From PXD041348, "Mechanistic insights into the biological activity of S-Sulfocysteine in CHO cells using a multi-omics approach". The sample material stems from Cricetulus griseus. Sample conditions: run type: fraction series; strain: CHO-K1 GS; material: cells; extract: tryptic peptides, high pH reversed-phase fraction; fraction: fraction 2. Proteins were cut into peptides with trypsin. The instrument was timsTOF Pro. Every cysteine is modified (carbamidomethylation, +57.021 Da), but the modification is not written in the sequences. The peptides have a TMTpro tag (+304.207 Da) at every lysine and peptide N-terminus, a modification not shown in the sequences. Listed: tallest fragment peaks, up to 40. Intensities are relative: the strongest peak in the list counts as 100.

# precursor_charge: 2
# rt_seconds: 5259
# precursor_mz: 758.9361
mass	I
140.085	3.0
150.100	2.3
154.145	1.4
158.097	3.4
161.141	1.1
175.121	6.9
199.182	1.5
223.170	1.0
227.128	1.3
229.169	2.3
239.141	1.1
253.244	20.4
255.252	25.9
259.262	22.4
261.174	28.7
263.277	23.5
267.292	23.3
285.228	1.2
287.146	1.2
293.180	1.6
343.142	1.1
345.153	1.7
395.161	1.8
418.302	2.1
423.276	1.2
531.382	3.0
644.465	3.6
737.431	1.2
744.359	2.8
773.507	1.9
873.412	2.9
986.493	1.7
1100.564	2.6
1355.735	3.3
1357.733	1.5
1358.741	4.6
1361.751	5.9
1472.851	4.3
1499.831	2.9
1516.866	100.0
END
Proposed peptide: LIIENQETPR
Posterior probability: 90%
Molecular formula: C60[13C]7H114N16[15N]2O21 | Precursor error: -0.3 ppm | Share of listed intensity explained: 39% | Bond coverage: 5 of 9 | Observed mass: 1515.858 Da | Residues the ladder does not order: N5-P9
Explained peaks: y1 = 175.121, b1 = 418.302, b2 = 531.382, b3 = 644.465, y6 = 744.359, b4 = 773.507, y7 = 873.412, y8 = 986.493, precursor = 1516.866